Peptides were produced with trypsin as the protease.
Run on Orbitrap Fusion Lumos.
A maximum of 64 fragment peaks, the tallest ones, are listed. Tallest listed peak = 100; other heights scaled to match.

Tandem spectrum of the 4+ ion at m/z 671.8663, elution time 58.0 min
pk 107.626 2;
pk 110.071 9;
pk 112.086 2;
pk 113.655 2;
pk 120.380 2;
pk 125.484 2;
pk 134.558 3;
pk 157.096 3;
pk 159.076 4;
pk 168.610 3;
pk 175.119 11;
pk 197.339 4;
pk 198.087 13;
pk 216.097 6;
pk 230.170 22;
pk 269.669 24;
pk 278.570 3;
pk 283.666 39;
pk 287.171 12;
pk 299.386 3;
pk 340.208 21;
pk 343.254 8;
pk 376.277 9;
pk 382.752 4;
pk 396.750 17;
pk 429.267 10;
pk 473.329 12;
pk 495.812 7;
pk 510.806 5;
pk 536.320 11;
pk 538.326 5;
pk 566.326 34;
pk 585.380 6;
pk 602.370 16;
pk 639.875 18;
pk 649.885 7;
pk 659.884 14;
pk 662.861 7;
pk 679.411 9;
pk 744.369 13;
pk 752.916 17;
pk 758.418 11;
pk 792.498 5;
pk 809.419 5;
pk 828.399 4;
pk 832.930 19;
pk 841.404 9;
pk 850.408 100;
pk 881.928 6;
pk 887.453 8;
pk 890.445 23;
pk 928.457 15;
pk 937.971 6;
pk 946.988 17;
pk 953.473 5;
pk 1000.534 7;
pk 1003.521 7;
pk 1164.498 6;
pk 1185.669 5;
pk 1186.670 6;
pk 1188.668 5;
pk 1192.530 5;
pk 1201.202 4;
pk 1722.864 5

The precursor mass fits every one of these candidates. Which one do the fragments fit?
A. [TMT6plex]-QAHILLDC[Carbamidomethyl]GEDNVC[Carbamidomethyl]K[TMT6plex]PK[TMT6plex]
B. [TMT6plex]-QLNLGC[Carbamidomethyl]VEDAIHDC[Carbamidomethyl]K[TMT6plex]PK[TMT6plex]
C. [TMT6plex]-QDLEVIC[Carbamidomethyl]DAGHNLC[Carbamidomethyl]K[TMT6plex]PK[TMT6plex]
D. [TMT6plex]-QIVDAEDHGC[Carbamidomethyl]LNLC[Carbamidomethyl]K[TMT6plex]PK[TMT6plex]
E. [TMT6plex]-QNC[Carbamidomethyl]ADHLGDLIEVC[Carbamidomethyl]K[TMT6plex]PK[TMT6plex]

It is A, [TMT6plex]-QAHILLDC[Carbamidomethyl]GEDNVC[Carbamidomethyl]K[TMT6plex]PK[TMT6plex]. Ion matches (b and y): 18 for A, 3 for B, 3 for C, 4 for D and 3 for E.

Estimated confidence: 0.99
Peaks accounted for:
| m/z | ion |
|---|---|
| 283.67 | b3++ |
| 566.33 | b3+ |
| 890.45 | y11++ |
| 230.17 | whole tag |
| 340.21 | b4++ |
| 832.93 | y10++ |
| 396.75 | b5++ |
| 946.99 | y12++ |
| 752.92 | y9++ |
| 602.37 | y6++ |
| 659.88 | y7++ |
| 473.33 | y2+ |
| 429.27 | b2+ |
| 679.41 | b4+ |
| 376.28 | y1+ |
| 110.07 | H immonium |
| 495.81 | y4++ |
| 1003.52 | y13++ |
| 881.93 | y11-NH3++ |
| 792.50 | b5+ |
| 538.33 | a3+ |
| 510.81 | b7++ |